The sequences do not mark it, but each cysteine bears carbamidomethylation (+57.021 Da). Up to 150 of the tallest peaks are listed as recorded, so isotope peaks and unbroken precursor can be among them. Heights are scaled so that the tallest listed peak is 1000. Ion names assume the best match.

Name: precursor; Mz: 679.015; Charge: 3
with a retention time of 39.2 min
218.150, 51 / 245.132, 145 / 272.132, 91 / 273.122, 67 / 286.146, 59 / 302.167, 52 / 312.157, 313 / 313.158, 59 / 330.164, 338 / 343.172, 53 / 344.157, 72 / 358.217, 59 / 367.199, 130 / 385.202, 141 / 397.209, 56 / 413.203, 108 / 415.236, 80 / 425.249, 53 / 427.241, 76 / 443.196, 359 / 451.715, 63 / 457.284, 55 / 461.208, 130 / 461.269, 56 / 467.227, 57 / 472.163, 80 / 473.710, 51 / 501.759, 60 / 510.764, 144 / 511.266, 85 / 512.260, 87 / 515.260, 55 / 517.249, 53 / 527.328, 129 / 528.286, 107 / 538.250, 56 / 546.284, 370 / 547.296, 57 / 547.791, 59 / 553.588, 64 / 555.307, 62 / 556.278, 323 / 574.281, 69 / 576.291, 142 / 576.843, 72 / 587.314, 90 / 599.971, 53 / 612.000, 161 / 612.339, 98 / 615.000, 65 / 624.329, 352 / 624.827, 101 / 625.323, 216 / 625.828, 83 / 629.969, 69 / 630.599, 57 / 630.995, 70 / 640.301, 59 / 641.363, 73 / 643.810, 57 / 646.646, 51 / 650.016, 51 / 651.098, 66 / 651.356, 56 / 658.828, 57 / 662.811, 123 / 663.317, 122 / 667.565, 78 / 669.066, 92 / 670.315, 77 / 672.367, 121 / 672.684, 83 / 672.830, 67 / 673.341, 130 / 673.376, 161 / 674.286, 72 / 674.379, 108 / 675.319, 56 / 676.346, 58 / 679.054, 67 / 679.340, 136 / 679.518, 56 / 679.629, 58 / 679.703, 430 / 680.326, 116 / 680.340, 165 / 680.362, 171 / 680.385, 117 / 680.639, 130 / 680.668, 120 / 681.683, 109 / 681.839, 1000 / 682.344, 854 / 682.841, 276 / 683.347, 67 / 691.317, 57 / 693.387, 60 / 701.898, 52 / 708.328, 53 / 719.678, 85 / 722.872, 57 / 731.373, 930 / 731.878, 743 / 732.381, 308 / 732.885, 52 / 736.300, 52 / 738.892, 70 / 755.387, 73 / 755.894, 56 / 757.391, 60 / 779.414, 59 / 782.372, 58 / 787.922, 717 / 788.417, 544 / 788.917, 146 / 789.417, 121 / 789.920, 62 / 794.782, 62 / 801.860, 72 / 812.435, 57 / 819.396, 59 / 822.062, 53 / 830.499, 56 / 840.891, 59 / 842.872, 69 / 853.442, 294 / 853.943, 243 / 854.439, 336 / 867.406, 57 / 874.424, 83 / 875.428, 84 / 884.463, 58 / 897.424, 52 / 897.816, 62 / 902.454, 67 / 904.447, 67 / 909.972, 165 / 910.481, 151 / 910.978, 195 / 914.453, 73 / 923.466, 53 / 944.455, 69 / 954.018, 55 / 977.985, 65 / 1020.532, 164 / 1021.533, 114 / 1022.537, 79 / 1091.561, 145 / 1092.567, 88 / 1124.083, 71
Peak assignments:
245.132 → int(LM)
302.167 → a3
312.157 → b3-H2O
313.158 → b3-H2O iso1
330.164 → b3
358.217 → int(LML)
443.196 → b4-H2O
457.284 → int(LMLV)
461.208 → b4
501.759 → y8-H2O^2
510.764 → y8^2
511.266 → y8^2 iso1
546.284 → y9^2
556.278 → b5-H2O
574.281 → b5
587.314 → y10-NH3^2
624.329 → y11^2
624.827 → y11^2 iso1
672.367 → y5
672.830 → y12-H2O^2
673.341 → precursor-NH3^3
681.839 → y12^2
682.344 → y12^2 iso1
682.841 → y12^2 iso2
683.347 → y12^2 iso3
722.872 → y13-NH3^2
731.373 → y13^2
731.878 → y13^2 iso1
732.381 → y13^2 iso2
732.885 → y13^2 iso3
779.414 → y14-NH3^2
787.922 → y14^2
788.417 → y14^2 iso1
788.917 → y14^2 iso2
789.417 → y14^2 iso3
853.442 → y15^2
853.943 → y15^2 iso1
854.439 → y15^2 iso2
909.972 → y16^2
910.481 → y16^2 iso1
910.978 → y16^2 iso2
923.466 → y7
944.455 → b9
1020.532 → y8
1021.533 → y8 iso1
1022.537 → y8 iso2
1091.561 → y9
1092.567 → y9 iso1
Putative IDs:
1) ESLMLVDGVAPNHPELWK	secure
Modified residues: none
Formula: C92H143N23O27S
Calculated mass: 2034.0244 Da
Explained intensity: 58%
Backbone bonds with an ion: 10 of 17
Measured neutral mass: 2034.023 Da
Order taken from the database: E1-S2, G8-V9, N12-H13, P14-K18

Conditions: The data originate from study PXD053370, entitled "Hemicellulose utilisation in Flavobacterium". The origin of the sample is Flavobacterium sp. F52. Recorded for this sample: strain: DSM2064 (UW101); material: whole cells; medium: minimal A medium with xyloglucan. Proteins were proteolysed with trypsin. The peptides were measured on Orbitrap Fusion.